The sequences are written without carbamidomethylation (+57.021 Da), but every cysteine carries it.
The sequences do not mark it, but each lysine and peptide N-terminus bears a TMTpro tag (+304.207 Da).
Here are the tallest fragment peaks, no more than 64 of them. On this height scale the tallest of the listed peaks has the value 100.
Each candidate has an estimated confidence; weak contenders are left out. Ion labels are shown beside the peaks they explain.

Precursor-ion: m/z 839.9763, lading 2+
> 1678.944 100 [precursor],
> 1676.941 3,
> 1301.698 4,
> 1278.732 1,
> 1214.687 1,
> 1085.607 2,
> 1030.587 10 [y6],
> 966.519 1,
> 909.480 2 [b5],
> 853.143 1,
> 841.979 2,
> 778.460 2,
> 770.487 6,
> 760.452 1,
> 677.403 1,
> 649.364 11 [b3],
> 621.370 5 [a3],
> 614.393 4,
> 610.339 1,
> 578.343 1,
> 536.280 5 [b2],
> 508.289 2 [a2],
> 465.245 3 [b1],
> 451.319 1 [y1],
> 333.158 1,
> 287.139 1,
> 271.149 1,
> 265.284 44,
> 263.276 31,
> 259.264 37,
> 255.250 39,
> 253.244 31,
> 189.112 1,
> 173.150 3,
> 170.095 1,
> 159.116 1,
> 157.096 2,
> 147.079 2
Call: CALPYGVYK
How sure: 0.90
Calculated monoisotopic mass: 1677.9409 Da; Mass error: -1.7 ppm; Matched intensity: 38%; Cleavages seen: 5 of 8; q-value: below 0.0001; From protein: Arginyl-tRNA--protein transferase 1 (Ate1, A0A8C2MA08)

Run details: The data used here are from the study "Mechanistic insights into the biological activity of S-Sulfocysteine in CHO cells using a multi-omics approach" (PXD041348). Material from Cricetulus griseus was analysed. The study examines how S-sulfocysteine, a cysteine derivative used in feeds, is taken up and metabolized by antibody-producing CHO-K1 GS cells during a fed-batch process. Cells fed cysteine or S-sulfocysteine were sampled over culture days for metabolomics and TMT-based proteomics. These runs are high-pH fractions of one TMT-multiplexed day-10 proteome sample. Proteolysis was carried out with trypsin. The measurements were made on timsTOF Pro.